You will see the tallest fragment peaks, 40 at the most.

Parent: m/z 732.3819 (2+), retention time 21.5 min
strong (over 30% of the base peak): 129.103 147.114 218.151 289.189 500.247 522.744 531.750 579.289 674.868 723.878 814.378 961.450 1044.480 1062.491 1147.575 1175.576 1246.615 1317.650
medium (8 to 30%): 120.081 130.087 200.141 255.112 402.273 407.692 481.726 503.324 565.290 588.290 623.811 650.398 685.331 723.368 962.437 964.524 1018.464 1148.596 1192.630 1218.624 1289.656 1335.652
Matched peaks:
- 147.114: y1 +K
- 218.151: y2 +A
- 289.189: y3 +A
- 402.273: y4 +I
- 503.324: y5 +T
- 650.398: y6 +F
- 964.524: y9 +GQE
- 1192.630: y11 +LD
- 674.868: y12^2 +R
- 500.247: b4
- 685.331: b6 +GQ
- 814.378: b7 +E
- 407.692: b7^2
- 961.450: b8 +F
- 1062.491: b9 +T
- 531.750: b9^2
- 1175.576: b10 +I
- 588.290: b10^2
- 1246.615: b11 +A
- 623.811: b11^2
- 1317.650: b12 +A
- 129.103: y1-H2O
- 130.087: y1-NH3
- 200.141: y2-H2O
- 255.112: b2-NH3
- 1044.480: b9-H2O
- 522.744: b9-H2O^2
- 579.289: b10-H2O^2
- 1147.575: a10
- 1218.624: a11
- 1289.656: a12
- 723.878: p-NH3^2
- 120.081: imm F
Peptide call: DRLDGQEFTIAAK
ID confidence: 99%
Modifications: none; Error: +5.2 ppm; Bond coverage: 10 of 12; Protein: Glycerol-3-phosphate dehydrogenase (C3Y92_12695, A0A4P6HLH1); Residues: 212-224; Order not shown by the fragments: L3-D4, G5-Q6

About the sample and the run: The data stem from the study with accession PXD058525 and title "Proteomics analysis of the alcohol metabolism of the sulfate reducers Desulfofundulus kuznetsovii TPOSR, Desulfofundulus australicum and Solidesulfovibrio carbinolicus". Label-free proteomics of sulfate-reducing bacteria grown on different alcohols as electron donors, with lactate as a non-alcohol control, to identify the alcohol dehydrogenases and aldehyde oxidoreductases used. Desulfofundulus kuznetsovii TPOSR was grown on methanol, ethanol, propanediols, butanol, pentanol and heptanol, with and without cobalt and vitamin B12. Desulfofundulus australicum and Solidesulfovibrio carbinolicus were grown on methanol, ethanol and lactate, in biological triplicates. Proteins were digested with trypsin. Measured on Orbitrap Exploris 480 (HCD).